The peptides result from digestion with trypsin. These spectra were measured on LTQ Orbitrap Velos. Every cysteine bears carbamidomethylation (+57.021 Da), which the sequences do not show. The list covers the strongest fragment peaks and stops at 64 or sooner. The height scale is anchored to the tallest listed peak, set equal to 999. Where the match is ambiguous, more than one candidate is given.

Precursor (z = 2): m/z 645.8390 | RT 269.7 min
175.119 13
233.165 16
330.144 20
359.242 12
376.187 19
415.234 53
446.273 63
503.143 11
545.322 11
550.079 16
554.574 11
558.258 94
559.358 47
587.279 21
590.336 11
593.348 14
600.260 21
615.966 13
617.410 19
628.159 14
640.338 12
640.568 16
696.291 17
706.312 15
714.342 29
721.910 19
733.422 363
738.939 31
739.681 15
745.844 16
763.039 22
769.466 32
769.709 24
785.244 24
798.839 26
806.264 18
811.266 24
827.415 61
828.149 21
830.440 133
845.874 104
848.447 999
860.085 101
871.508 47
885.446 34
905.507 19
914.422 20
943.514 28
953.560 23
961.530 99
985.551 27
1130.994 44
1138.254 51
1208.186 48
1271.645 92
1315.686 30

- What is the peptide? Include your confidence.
  (-17.03)-QAFIDSSISLAR (confidence 99%)

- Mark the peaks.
  848.447 y8
733.422 y7
830.440 y8-H2O
961.530 y9
558.258 b5
446.273 y4
559.358 y5
943.514 y9-H2O
914.422 b9-H2O
330.144 b3
376.187 FID internal
175.119 y1
359.242 y3

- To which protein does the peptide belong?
  GH18 domain-containing protein (LOC112293141, A0A2K1J6P0), residues 120 to 131.

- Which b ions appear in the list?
  b3 and b5.